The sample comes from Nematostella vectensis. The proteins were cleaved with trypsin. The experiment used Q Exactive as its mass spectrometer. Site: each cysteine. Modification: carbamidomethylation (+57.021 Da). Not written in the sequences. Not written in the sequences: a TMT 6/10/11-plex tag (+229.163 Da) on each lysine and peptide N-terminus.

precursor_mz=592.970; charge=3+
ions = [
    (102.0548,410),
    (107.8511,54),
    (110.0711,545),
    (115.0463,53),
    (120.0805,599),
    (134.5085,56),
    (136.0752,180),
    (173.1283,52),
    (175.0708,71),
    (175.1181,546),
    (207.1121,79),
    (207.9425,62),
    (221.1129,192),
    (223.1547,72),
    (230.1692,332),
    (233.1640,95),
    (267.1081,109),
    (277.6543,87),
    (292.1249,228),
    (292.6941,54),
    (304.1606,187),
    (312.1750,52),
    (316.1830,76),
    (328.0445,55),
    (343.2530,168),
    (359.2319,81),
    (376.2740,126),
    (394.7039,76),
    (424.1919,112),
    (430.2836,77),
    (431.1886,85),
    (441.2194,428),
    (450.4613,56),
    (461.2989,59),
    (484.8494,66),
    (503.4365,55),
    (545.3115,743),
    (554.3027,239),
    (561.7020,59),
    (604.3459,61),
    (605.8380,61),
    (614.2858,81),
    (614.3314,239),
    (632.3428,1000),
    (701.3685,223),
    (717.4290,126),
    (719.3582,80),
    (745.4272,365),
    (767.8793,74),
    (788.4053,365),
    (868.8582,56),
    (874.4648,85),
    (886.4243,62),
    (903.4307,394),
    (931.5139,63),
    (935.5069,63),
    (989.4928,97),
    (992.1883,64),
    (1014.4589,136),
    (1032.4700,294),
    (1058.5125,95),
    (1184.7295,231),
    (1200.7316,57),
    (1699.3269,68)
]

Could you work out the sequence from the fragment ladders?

The precursor's neutral mass is 1775.888 Da, given m/z 592.970 and charge 3+.

We read the y series from the C-terminus, starting from water plus a proton (19.018):
y1 175.1181: +156.1003 = R
y2 304.1606: +129.0425 = E
y3 441.2194: +137.0588 = H
y4 554.3027: +113.0833 = L/I
y5 701.3685: +147.0658 = F
y6 788.4053: +87.0368 = S
y7 903.4307: +115.0254 = D
y8 1032.4700: +129.0393 = E
From the end of the y ladder to the whole peptide (MH+): 744.43 = residues not identified by this step

Stepping through the b ions from the N-terminus, beginning from a proton (1.007):
b1 343.2530: +342.2457 = L/I with the terminal +229.16
b2 430.2836: +87.0306 = S
b3 545.3115: +115.0279 = D
b4 632.3428: +87.0313 = S
b5 745.4272: +113.0844 = L/I
b6 874.4648: +129.0376 = E
b7 989.4928: +115.0280 = D

We match the spectrum to ISDSIEDSFIHER, calculated mass 1775.889 Da. These steps cannot tell L from I.

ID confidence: secure, 99%
Identified fragments:
imm(E): 102.0548
imm(H): 110.0711
imm(F): 120.0805
y1: 175.1181
y3++: 221.1129
tag ion: 230.1692
internal-HE: 267.1081
y4++: 277.6543
y2: 304.1606
b1: 343.2530
y6++: 394.7039
y3-NH3: 424.1919
b2: 430.2836
y3: 441.2194
b3: 545.3115
y4: 554.3027
a4: 604.3459
b4-H2O: 614.3314
b4: 632.3428
y5: 701.3685
a5: 717.4290
b5: 745.4272
y6: 788.4053
b6: 874.4648
y7: 903.4307
b7: 989.4928
y8-H2O: 1014.4589
y8: 1032.4700
b8-H2O: 1058.5125